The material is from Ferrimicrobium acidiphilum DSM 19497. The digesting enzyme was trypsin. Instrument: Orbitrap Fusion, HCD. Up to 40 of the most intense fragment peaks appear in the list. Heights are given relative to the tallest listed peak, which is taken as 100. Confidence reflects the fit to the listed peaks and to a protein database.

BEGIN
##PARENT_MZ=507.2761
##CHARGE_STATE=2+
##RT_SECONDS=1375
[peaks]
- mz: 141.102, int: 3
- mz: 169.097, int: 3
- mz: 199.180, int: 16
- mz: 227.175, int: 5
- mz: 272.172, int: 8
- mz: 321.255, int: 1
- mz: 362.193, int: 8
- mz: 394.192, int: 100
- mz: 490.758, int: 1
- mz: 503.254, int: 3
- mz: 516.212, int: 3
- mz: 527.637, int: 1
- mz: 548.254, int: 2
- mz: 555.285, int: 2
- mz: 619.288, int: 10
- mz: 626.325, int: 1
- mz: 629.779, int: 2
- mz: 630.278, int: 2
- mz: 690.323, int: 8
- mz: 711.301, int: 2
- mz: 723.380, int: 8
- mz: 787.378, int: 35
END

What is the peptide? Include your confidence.
LIPAAM[Oxidation]EPR [confident, 99%]

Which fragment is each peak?
394.192 is y7++, 787.378 is y7, 199.180 is a2, 619.288 is y5, 690.323 is y6, 362.193 is y7-CH4SO++, 272.172 is y2, 723.380 is y7-CH4SO, 227.175 is b2, 516.212 is int. PAAM[Oxidation]E, 141.102 is int. PA-CO, 169.097 is int. PA, 548.254 is y4, 555.285 is y5-CH4SO, 626.325 is y6-CH4SO

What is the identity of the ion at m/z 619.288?
The peak at m/z 619.288 is assigned to y5, which represents the last 5 residues (AMEPR), charge 1+.